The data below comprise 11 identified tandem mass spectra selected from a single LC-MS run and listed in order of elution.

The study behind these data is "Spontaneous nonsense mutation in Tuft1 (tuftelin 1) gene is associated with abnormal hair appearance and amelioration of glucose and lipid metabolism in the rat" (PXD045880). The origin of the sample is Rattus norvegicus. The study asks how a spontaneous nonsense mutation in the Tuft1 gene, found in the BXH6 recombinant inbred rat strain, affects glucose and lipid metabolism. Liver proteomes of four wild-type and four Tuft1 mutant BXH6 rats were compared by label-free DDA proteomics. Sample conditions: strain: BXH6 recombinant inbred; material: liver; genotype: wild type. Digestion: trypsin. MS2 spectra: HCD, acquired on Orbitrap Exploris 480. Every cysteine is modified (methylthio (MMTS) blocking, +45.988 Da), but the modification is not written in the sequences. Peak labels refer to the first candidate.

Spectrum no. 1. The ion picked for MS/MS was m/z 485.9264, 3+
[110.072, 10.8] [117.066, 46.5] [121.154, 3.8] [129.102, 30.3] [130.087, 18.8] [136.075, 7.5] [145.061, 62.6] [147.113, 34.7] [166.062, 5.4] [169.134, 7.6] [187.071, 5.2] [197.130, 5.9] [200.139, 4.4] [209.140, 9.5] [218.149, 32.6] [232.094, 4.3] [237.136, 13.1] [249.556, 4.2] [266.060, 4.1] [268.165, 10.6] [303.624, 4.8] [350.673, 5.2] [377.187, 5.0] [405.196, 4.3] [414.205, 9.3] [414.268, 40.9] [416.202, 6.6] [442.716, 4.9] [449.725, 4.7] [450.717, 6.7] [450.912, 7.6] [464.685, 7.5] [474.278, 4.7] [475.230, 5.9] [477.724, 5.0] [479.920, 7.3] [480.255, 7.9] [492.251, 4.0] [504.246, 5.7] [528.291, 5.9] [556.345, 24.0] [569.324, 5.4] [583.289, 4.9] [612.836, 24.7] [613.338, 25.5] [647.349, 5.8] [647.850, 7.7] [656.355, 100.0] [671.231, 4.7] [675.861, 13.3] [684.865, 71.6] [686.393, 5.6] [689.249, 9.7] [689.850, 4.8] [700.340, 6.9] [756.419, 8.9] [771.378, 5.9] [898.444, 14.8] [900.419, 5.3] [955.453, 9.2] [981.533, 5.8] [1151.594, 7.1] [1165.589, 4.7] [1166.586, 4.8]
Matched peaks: 656.36 = y13++; 684.87 = y14++; 145.06 = b2; 117.07 = a2; 414.27 = y4; 147.11 = y1; 218.15 = y2; 129.10 = y1-H2O; 613.34 = y12++ isotope; 612.84 = y12++; 556.35 = y6; 130.09 = y1-NH3; 675.86 = y14-H2O++; 268.17 = internal APV; 756.42 = y8; 480.26 = p-NH3+++; 647.85 = y13-NH3++; 169.13 = internal PV-CO; 479.92 = p-H2O+++; 700.34 = b7; 450.72 = b9++; 475.23 = b5; 771.38 = b8; 197.13 = internal PV; 981.53 = y10; 647.35 = y13-H2O++; 569.32 = y11++; 900.42 = b9; 350.67 = b7++; 377.19 = b8-H2O++; 477.72 = b10-NH3++; 200.14 = y2-H2O; 232.09 = b3
Potential peptides:
* SGSSRPQAEAAPVAK | 99%
Intensity explained: 76%

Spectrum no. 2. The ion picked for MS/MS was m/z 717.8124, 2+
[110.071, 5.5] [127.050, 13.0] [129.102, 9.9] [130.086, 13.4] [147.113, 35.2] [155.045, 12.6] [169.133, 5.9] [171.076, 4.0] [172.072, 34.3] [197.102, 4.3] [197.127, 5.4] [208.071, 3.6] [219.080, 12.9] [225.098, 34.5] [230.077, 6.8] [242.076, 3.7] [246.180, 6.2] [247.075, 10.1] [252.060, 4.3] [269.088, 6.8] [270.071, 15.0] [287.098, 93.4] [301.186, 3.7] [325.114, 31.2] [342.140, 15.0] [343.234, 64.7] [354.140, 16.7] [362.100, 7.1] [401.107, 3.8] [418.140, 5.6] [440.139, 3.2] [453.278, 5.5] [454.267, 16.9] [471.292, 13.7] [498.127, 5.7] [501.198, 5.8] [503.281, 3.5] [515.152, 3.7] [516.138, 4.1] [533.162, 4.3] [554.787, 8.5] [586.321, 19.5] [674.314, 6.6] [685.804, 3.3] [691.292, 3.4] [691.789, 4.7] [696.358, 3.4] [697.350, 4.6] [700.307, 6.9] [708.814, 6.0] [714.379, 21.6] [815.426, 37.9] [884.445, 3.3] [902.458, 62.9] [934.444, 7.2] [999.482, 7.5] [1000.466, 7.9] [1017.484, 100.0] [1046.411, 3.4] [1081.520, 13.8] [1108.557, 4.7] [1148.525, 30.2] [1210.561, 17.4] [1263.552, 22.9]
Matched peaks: 1017.48 = y9; 287.10 = b3; 343.23 = y3; 902.46 = y8; 815.43 = y7; 147.11 = y1; 172.07 = b2; 1148.53 = y10; 1263.55 = y11; 714.38 = y6; 586.32 = y5; 454.27 = y4-NH3; 270.07 = b3-NH3; 471.29 = y4; 130.09 = y1-NH3; 219.08 = internal DM-CO; 155.05 = b2-NH3; 247.08 = internal DM; 129.10 = y1-H2O; 1000.47 = y9-NH3; 999.48 = y9-H2O; 362.10 = internal DMD; 269.09 = b3-H2O; 230.08 = internal ND; 246.18 = y2; 708.81 = p-H2O++; 169.13 = internal PV-CO; 418.14 = b4; 453.28 = y4-H2O; 197.13 = internal PV; 697.35 = y6-NH3; 533.16 = b5; 516.14 = b5-NH3; 515.15 = b5-H2O; 884.45 = y8-H2O
Potential peptides:
* GNDMDSTQDQPVK | 99%
Intensity explained: 75%
Protein match: Glycylpeptide N-tetradecanoyltransferase 1 (Nmt1, Q8K1Q0)
Location: 68-80

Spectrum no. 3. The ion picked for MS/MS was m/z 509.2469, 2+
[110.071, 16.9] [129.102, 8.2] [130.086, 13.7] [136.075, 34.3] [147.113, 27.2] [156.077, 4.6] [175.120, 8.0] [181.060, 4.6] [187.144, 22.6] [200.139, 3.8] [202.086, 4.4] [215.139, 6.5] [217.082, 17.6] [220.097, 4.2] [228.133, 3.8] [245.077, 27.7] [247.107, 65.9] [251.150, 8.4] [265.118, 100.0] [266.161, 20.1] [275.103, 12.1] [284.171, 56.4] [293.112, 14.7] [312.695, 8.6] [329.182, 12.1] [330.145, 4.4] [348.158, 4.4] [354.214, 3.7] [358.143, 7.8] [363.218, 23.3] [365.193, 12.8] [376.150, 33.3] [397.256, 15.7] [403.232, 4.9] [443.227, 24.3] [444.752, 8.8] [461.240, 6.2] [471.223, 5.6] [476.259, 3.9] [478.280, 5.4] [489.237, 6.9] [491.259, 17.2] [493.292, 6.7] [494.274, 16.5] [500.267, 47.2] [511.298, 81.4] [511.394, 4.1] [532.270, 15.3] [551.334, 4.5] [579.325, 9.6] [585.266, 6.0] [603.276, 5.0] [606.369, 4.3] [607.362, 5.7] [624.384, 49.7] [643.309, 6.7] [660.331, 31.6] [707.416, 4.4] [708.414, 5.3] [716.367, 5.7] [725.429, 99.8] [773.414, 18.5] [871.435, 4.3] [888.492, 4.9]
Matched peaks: 660.33 = y5; 245.08 = b2; 443.23 = y7-NH3++; 773.41 = y6; 217.08 = a2; 532.27 = y4; 175.12 = y1; 643.31 = y5-NH3; 403.23 = y3
Potential peptides:
* DEIQEVER | 90%
Intensity explained: 14%
Protein match: Cytoplasmic aconitate hydratase (Aco1, Q63270)
Location: 594-601

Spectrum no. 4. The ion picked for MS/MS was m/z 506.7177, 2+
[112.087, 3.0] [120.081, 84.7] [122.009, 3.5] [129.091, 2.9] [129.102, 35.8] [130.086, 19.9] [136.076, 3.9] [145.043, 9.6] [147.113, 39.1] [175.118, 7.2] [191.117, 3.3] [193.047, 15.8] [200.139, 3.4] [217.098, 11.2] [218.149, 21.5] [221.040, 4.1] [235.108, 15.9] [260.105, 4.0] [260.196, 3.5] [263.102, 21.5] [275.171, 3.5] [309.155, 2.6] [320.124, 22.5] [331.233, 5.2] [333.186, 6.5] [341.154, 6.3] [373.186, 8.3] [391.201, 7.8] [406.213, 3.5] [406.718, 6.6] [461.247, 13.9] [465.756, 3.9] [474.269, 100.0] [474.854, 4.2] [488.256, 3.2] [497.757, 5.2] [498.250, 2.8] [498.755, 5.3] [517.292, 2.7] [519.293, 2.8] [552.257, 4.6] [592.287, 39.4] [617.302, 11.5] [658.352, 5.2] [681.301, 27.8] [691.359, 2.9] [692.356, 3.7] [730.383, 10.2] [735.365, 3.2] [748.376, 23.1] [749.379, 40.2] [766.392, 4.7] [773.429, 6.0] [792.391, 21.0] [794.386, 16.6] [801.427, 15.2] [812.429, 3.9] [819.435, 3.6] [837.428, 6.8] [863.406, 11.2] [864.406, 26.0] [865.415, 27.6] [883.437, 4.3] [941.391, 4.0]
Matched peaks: 147.11 = y1; 129.10 = y1-H2O; 792.39 = y7; 130.09 = y1-NH3; 193.05 = a2; 221.04 = b2; 941.39 = y8; 406.21 = y3; 275.17 = y2; 735.37 = y6; 519.29 = y4
Potential peptides:
* ACGSEIMQK | 90%
Intensity explained: 18%
Protein match: Desmoplakin (Dsp, F1LMV6)
Location: 1286-1294

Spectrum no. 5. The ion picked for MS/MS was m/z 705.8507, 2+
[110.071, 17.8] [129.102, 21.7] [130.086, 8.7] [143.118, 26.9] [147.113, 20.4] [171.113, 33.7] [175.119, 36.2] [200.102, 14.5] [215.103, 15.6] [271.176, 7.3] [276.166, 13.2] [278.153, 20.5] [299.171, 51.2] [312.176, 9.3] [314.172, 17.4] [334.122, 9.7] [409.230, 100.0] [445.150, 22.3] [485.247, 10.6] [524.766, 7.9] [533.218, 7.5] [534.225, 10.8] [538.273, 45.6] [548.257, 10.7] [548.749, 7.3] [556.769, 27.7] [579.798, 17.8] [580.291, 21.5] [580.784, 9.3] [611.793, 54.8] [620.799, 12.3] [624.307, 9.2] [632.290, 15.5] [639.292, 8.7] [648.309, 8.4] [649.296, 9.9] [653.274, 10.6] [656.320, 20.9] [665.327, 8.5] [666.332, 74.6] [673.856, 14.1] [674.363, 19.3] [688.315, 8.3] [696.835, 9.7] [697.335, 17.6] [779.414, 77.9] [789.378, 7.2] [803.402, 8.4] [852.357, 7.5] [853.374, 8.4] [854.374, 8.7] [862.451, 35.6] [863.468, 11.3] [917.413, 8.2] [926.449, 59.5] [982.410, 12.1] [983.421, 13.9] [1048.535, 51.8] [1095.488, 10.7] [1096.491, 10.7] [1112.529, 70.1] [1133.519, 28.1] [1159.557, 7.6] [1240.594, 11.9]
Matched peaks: 409.23 = y3; 779.41 = y6; 666.33 = y5; 1112.53 = y8; 926.45 = y7; 611.79 = y9-H2O++; 1048.54 = y8-CH4SO; 299.17 = b3; 538.27 = y4; 175.12 = y1; 862.45 = y7-CH4SO; 171.11 = b2; 556.77 = y8++; 143.12 = a2; 656.32 = y10++; 674.36 = p-CH4SO++ isotope; 110.07 = H immonium; 697.34 = p-NH3++; 632.29 = b5; 200.10 = internal AQ; 673.86 = p-CH4SO++; 620.80 = y9++; 1240.59 = y9; 548.26 = y8-NH3++; 485.25 = b4; 334.12 = internal WM[+15.9949]; 312.18 = y2; 524.77 = y8-CH4SO++; 533.22 = internal AQWM[+15.9949]; 271.18 = a3
Potential peptides:
* VAQWM[+15.9949]IQEPHR | 99%
Intensity explained: 69%
Protein match: Adenosine kinase (Adk, Q64640)
Location: 88-98

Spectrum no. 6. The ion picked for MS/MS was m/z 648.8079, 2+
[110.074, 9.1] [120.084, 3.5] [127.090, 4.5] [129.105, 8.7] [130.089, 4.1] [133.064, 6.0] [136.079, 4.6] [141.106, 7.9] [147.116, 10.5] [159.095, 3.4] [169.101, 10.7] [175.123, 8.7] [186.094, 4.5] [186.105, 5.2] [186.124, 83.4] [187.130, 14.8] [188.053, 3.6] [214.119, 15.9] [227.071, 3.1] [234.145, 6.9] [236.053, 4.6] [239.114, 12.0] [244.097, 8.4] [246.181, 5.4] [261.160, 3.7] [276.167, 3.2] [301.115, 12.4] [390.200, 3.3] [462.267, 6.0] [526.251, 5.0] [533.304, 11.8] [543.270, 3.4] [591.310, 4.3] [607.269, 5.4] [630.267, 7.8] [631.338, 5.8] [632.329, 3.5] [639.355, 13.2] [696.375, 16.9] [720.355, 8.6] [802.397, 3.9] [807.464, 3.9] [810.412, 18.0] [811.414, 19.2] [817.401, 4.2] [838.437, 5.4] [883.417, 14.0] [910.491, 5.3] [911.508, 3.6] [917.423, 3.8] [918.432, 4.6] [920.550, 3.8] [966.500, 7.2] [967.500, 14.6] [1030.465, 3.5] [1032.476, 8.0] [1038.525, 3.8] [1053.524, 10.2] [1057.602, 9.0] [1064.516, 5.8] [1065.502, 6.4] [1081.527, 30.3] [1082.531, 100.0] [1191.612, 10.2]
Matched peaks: 186.12 = y2-H2O; 883.42 = y8; 301.12 = b3; 1053.52 = y10; 720.36 = y7; 607.27 = y6
Potential peptides:
* DQGLYINDSSGK | 90%
Intensity explained: 20%
Protein match: Nicotinamide-nucleotide adenylyltransferase (Nmnat3, F7F588)
Location: 228-239

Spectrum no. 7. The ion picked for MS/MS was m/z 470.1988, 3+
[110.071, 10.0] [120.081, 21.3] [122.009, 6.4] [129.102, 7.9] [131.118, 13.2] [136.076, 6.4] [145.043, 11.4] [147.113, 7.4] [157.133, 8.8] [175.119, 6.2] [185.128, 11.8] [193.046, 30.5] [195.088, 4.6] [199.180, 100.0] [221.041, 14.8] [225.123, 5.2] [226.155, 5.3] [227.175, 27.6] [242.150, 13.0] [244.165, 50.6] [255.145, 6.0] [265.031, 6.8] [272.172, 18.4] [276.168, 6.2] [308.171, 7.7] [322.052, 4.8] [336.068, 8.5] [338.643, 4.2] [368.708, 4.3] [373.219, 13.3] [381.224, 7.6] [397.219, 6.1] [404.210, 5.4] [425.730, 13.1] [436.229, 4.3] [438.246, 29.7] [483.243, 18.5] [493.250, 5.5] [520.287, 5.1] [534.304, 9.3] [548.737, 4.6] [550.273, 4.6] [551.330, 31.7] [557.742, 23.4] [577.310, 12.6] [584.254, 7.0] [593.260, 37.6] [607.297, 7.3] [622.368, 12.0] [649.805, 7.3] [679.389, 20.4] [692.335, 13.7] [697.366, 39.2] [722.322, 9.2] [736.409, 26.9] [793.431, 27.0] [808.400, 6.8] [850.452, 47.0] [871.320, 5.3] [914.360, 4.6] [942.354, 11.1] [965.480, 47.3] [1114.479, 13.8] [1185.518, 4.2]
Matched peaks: 120.08 = F immonium; 272.17 = y2; 692.34 = y6; 373.22 = y3; 577.31 = y5; 110.07 = H immonium; 175.12 = y1; 255.15 = y2-NH3; 520.29 = y4
Potential peptides:
* M[+15.9949]CHPSVDGFTPR | 90%
Intensity explained: 11%
Protein match: Carbamoyl-phosphate synthase [ammonia], mitochondrial (Cps1, P07756)
Location: 815-826

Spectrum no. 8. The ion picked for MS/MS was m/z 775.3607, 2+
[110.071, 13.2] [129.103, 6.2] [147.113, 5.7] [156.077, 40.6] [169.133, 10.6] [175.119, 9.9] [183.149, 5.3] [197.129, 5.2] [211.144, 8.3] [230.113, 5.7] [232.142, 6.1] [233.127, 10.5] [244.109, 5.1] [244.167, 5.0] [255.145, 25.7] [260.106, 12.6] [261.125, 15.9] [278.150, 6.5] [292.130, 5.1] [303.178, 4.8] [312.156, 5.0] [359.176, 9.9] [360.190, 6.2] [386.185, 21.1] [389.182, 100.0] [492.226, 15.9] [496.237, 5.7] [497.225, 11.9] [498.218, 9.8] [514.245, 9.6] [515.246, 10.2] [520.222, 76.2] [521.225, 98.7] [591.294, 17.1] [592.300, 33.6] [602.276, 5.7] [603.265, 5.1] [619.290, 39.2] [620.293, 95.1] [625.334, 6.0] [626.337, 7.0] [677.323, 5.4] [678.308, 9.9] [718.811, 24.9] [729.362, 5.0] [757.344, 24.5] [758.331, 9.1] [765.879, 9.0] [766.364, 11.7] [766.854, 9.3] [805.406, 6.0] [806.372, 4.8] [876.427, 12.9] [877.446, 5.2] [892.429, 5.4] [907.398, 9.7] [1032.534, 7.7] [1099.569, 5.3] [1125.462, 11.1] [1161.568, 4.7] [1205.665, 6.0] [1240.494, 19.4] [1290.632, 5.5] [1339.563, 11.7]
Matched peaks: 718.81 = y12++; 1240.49 = y10; 1339.56 = y11; 1125.46 = y9; 175.12 = y1; 907.40 = y7; 211.14 = b2; 183.15 = a2; 303.18 = y2
Potential peptides:
* IPVDSMTNEMEQR | 90%
Intensity explained: 10%
Protein match: Integrator complex subunit 7 (Ints7, A0ABK0LTG8)
Location: 876-888

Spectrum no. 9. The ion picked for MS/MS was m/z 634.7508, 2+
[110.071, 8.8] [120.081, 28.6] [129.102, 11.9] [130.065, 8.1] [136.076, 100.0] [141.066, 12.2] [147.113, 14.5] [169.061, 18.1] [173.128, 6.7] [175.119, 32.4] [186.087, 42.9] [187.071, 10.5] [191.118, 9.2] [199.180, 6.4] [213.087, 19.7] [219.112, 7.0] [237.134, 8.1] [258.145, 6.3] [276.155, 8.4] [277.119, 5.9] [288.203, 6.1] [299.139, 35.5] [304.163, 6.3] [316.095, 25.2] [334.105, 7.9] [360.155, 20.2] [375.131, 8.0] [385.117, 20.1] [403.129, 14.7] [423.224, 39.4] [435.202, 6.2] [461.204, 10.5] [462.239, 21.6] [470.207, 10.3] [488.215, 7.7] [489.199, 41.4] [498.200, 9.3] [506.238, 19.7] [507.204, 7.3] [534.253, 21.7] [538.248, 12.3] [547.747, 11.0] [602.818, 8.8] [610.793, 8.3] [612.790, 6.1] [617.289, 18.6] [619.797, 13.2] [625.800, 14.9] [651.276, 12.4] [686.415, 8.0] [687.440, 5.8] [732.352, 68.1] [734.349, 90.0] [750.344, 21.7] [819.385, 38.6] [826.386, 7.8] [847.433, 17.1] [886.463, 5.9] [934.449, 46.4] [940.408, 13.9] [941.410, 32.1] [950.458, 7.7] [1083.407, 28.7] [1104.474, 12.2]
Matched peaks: 732.35 = y6; 186.09 = b2; 819.39 = y7; 175.12 = y1; 1083.41 = y9; 534.25 = y4; 617.29 = y5-H2O; 169.06 = b2-NH3; 288.20 = y2
Potential peptides:
* ANCDSPTPCLR | 99%
Intensity explained: 23%
Protein match: Complement C8 alpha chain (C8a, D3ZWD6)
Location: 82-92

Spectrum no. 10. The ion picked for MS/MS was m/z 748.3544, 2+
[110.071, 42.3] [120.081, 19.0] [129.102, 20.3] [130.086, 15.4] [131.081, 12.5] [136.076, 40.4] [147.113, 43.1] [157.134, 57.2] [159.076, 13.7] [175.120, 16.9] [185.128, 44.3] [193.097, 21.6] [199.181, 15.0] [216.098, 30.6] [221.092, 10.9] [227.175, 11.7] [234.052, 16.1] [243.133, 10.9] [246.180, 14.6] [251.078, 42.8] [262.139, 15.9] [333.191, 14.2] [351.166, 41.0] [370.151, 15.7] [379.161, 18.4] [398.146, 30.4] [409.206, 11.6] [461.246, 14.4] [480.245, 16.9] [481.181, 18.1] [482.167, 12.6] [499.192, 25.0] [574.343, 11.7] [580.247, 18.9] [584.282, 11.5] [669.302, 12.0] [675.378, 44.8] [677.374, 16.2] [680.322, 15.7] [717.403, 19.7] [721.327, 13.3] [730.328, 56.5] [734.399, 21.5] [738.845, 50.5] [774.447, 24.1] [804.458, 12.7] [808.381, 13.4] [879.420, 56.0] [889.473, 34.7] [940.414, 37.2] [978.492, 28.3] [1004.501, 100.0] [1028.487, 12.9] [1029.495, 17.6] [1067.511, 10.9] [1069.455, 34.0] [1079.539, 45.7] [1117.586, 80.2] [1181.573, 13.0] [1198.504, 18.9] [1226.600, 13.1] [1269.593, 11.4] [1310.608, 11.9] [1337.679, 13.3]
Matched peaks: 157.13 = a2; 185.13 = b2; 940.41 = y10; 1069.46 = y11; 734.40 = y8; 1198.50 = y12; 175.12 = y1; 677.37 = y7
Potential peptides:
* LALEEGCGPGPGPPR | 99%
Intensity explained: 15%
Protein match: E3 ubiquitin-protein ligase TRIM47 (Trim47, A6HKU0)
Location: 345-359

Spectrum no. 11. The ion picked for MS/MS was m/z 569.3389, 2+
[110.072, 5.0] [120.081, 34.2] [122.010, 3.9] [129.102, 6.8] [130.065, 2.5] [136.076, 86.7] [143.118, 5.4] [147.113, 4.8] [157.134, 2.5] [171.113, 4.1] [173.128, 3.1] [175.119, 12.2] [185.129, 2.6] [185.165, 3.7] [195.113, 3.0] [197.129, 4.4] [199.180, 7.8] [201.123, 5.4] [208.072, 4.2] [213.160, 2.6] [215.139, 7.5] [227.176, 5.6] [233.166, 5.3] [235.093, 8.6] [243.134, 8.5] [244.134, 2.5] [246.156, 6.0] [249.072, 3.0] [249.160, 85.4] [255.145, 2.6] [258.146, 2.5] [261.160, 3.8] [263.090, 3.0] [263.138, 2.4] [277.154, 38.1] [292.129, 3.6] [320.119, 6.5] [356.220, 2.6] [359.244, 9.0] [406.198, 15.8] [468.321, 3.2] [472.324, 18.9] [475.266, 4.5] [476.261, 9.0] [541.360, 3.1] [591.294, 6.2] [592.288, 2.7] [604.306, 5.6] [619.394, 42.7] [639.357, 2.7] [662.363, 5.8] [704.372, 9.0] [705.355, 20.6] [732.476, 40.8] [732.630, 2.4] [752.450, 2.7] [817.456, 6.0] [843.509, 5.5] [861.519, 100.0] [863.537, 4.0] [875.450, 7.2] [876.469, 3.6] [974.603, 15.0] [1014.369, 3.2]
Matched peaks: 861.52 = y7; 136.08 = Y immonium; 249.16 = a2; 619.39 = y5; 732.48 = y6; 277.15 = b2; 120.08 = F immonium; 472.32 = y4; 406.20 = b3; 974.60 = y8; 175.12 = y1; 359.24 = y3; 243.13 = internal LE; 199.18 = internal LL-CO; 215.14 = internal LE-CO; 246.16 = y2; 227.18 = internal LL; 843.51 = y7-H2O; 233.17 = internal LF-CO; 261.16 = internal LF; 185.13 = internal LA; 356.22 = internal LEL; 157.13 = internal LA-CO
Potential peptides:
* YLELFLLAR | 99%
Intensity explained: 74%
Protein match: Myb-binding protein 1A (Mybbp1a, O35821)
Location: 212-220